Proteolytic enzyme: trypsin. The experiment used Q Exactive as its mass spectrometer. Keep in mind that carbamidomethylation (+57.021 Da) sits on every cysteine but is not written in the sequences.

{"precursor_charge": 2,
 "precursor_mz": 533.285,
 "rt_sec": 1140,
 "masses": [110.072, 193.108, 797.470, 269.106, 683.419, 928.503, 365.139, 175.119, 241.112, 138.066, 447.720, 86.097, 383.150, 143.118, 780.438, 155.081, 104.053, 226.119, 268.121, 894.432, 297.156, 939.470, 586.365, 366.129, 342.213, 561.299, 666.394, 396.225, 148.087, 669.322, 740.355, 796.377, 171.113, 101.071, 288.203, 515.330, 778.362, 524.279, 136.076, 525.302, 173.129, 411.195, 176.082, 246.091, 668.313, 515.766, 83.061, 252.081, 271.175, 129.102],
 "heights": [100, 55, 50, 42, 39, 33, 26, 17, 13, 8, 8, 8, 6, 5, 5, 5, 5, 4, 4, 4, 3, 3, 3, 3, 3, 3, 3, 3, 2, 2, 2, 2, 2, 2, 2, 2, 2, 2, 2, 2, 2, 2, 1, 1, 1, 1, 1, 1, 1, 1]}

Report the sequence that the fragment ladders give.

The precursor appears at m/z 533.285 with charge 2+; its neutral mass is 1064.555 Da.

y ions read from the C-terminal end; the starting point is water plus a proton (19.018):
y1 175.119: +156.101 = R
y2 288.203: +113.084 = L/I
y4 515.330: +227.127 = perhaps A + R, or L/I + N, or Q + V (order unknown)
y5 586.365: +71.035 = A
y6 683.419: +97.054 = P
y7 797.470: +114.051 = N
y8 928.503: +131.033 = M
Beyond the last y ion, up to the whole peptide (MH+): 137.06 = H

The b ladder begins at 1.007 (a proton) and is read from the N-terminus:
b2 269.106: +268.099 = perhaps H + M (order unknown)
b3 383.150: +114.044 = N
b 778.362: +395.212 = a gap, left open
Beyond the last b ion, up to the whole peptide (MH+, less water): 269.19 = perhaps L/I + R (order unknown)

Putting the steps together: HMNPA<227.127>LR. This is not a full sequence. Each L may be isoleucine.

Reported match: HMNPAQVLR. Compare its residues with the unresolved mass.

QV weighs 227.127, for the gap of 227.127.
The peptide's calculated mass is 1064.555 Da.

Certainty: 99%
Fragment annotation: 86.097: L/I immonium | 101.071: Q immonium | 104.053: M immonium | 110.072: H immonium | 175.119: y(1) | 241.112: a(2) | 246.091: MN internal | 269.106: b(2) | 271.175: y(2)-NH3 | 288.203: y(2) | 297.156: PAQ internal | 342.213: y(6) 2+ | 365.139: b(3)-H2O | 383.150: b(3) | 396.225: PAQV internal | 411.195: NPAQ internal | 515.330: y(4) | 524.279: p-H2O 2+ | 586.365: y(5) | 666.394: y(6)-NH3 | 683.419: y(6) | 778.362: b(7) | 780.438: y(7)-NH3 | 797.470: y(7) | 928.503: y(8)